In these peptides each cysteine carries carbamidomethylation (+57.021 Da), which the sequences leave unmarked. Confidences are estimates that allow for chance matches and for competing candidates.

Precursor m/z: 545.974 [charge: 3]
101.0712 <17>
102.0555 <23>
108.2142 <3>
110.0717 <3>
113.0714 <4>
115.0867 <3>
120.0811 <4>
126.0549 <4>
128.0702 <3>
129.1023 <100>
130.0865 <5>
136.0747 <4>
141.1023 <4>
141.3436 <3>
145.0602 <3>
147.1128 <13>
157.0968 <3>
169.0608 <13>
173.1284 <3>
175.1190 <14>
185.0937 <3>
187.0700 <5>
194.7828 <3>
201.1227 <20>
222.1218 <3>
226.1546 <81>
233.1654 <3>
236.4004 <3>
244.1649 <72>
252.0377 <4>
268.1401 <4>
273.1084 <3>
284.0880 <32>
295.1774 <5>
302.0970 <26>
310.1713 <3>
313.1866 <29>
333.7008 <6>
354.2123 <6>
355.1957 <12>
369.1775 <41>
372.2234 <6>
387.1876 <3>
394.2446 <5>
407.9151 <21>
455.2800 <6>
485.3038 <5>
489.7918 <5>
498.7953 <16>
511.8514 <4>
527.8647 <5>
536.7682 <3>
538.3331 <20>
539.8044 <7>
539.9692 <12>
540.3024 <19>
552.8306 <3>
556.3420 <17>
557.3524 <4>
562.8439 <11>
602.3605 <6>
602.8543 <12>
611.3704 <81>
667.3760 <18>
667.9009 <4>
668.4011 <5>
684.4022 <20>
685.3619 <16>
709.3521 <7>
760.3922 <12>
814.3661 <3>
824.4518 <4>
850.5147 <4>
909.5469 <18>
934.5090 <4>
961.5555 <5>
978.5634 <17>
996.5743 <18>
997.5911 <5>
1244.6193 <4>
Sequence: EGDIPKSPKQAIQPK
Confidence in the match: 0.99
Next best: nothing close
Elemental formula: C72H122N20O23 | Calculated mass: 1634.8992 Da | Intensity explained: 75% | Bonds covered: 12 of 14 | Protein's organism: Homo sapiens | Residues whose order the peaks leave open: E1-G2, P8-K9
Matched peaks:
y1 147.1128
y2 244.1649
y3 372.2234
y4 485.3038
y5 556.3420
y6 684.4022
y8 909.5469
y8++ 455.2800
y9 996.5743
y9++ 498.7953
y10++ 562.8439
y11++ 611.3704
y12++ 667.9009
b2 187.0700
b3 302.0970
y1-H2O 129.1023
y1-NH3 130.0865
y2-H2O 226.1546
y3-H2O 354.2123
y3-NH3 355.1957
y6-NH3 667.3760
y9-H2O 978.5634
y9-H2O++ 489.7918
y11-H2O++ 602.3605
y11-NH3++ 602.8543
b2-H2O 169.0608
b3-H2O 284.0880
b7-H2O 709.3521
b9-H2O 934.5090
a1 102.0555
precursor-H2O+++ 539.9692
precursor-NH3+++ 540.3024
internal SP-CO 157.0968
internal SP 185.0937
internal PKS-H2O 295.1774
internal PKS 313.1866
internal PKSPK 538.3331
Imm-Q 101.0712
y12++ M+1 668.4011

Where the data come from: The biological material was derived from Homo sapiens. The sample: material: ejaculated spermatozoa. The digest was prepared with trypsin. Dissociation method: HCD.